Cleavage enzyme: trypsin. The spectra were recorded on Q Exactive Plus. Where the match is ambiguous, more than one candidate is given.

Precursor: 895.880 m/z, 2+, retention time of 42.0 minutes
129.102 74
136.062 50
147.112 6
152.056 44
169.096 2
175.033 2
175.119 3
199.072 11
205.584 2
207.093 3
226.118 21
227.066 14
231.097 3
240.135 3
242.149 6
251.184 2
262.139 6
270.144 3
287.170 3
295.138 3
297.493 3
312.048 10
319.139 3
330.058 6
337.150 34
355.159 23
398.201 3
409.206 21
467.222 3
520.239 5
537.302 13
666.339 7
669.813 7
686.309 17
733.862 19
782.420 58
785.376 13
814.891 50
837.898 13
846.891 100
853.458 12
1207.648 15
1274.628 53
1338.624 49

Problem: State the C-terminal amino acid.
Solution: Residue: lysine (K).

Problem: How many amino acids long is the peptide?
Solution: A total of 14 residues.

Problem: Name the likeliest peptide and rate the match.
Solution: [+42.0106]-S[+79.9663]DKPDM[+15.9949]AEIEKFDK (confidence 99%)

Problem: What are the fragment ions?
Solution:
- prec-H3PO4 2+, 846.891
- y1-H2O, 129.102
- y11-CH4SO, 1274.628
- y11, 1338.624
- b3-H3PO4, 355.159
- y3, 409.206
- y12 2+, 733.862
- b2-H3PO4, 227.066
- y4, 537.302
- y11 2+, 669.813
- y5, 666.339
- y2, 262.139
- y1, 147.112
- internal-EKFD, 520.239

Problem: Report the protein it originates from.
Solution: Thymosin beta-4 (TMSB4X, P62328), residues 2 to 15.

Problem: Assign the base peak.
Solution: m/z 846.891, ion prec-H3PO4 2+, the whole peptide after loss of phosphoric acid.

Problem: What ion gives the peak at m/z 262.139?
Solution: m/z 262.139: y2, the last 2 residues (DK), charge 1+.

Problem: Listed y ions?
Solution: y1, y2, y3, y4, y5, y11 and y12.